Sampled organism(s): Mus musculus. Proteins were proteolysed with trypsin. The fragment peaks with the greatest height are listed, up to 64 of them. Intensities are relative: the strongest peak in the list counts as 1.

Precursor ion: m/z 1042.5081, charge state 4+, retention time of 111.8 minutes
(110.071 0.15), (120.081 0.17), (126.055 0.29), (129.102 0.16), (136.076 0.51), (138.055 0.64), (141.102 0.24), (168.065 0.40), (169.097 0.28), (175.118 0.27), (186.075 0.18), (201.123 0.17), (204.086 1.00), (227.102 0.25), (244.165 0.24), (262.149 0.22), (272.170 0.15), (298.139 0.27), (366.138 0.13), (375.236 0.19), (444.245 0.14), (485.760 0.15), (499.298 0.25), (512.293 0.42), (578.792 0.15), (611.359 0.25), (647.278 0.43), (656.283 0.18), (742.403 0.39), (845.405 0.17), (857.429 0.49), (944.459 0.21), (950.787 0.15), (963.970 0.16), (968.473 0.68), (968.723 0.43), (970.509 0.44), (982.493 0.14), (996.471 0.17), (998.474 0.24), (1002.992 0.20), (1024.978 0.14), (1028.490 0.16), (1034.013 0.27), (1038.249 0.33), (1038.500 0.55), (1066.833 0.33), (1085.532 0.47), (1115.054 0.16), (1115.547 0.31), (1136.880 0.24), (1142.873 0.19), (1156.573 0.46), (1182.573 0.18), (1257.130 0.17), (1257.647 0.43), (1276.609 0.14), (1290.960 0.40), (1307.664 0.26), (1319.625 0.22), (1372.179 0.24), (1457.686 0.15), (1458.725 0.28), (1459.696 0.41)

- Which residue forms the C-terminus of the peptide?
  Arginine, i.e. R.

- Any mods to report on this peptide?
  No, none to report.

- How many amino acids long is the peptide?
  Residue count: 37.

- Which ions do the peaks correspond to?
  y1	175.118
y2	262.149
y3	375.236
y4	512.293
y5	611.359
y6	742.403
y7	857.429
y8	970.509
y8++	485.760
y9	1085.532
y10	1156.573
y10++	578.792
y11	1319.625
y19++	1115.054
y22++	1257.130
y23++	1307.664
y24++	1372.179
b2	169.097
b3	298.139
b12++	656.283
b12-H2O++	647.278
a2	141.102
prec-NH3++++	1038.249
internal SI	201.123
internal PE	227.102
immonium H	110.071
immonium Y	136.076
prec-NH3++++ isotope	1038.500
y19++ isotope	1115.547

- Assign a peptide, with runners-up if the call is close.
  APEPNNHTEYASIETGKVPRPEDTLTYADLDMVHLSR
Estimated confidence: firm

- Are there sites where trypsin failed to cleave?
  Cleavage was missed after K17, for a total of 1.

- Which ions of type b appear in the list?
  b2, b3 and b12.

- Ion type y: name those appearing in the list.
  y1, y2, y3, y4, y5, y6, y7, y8, y9, y10, y11, y19, y22, y23 and y24.

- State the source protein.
  Tyrosine-protein phosphatase non-receptor type substrate 1 (Sirpa, P97797), residues 455 to 491 (shared; other genes: 1).